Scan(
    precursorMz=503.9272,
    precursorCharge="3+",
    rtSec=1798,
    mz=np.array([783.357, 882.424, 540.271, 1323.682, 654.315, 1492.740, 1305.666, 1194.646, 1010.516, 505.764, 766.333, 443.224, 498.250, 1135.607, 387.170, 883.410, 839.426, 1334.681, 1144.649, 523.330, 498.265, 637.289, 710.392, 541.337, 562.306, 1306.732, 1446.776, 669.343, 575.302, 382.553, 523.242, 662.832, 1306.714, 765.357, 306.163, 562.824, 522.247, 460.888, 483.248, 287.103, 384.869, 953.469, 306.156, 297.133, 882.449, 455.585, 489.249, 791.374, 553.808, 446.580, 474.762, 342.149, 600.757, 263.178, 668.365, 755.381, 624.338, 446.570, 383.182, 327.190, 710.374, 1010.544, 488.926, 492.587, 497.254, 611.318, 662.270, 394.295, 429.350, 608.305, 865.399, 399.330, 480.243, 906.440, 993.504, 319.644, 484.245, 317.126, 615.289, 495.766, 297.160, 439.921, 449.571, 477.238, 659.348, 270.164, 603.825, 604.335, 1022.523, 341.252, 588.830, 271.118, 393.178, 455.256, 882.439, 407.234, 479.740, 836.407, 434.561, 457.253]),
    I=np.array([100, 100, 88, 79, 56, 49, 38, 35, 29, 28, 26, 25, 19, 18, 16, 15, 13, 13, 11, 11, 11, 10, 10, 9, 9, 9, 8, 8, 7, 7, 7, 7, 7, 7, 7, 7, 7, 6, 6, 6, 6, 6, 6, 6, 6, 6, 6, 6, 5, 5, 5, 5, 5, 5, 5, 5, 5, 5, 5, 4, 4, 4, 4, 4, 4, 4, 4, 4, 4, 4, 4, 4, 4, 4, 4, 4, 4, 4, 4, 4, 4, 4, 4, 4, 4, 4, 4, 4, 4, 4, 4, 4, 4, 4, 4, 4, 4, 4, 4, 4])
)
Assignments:
306.16: y2
306.16: b5-NH3^2
383.18: y6-H2O^2
387.17: b3
443.22: y3
477.24: b8-NH3^2
497.25: y8-NH3^2
498.25: prec-NH3^3
505.76: y8^2
523.24: y4-NH3
540.27: y4
562.31: y9^2
611.32: b5-NH3
637.29: y5-NH3
654.32: y5
710.39: b6-NH3
755.38: prec^2
765.36: y6-H2O
766.33: y6-NH3
783.36: y6
839.43: b7-NH3
865.40: y7-NH3
882.42: y7
953.47: b8-NH3
993.50: y8-NH3
1010.52: y8
1194.65: y10
1305.67: y11-H2O
1323.68: y11
Top hit: WEALKVENPHMR (99%)
Modified residues: none; Elemental formula: C67H104N20O18S; Monoisotopic mass: 1508.7558 Da; Error: +2.6 ppm; Share of listed intensity explained: 63%; Bonds covered: 10 of 11; Residues the ladder does not order: M11-R12

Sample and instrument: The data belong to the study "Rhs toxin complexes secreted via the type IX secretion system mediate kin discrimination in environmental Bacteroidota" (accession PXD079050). Derived from Chryseobacterium nematophagum. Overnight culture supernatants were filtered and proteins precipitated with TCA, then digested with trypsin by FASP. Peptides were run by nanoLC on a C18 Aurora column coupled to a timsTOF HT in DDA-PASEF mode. The sample: material: culture supernatant (secreted proteins); time: overnight culture; extract: TCA precipitation. Protease: trypsin. Recorded on timsTOF HT.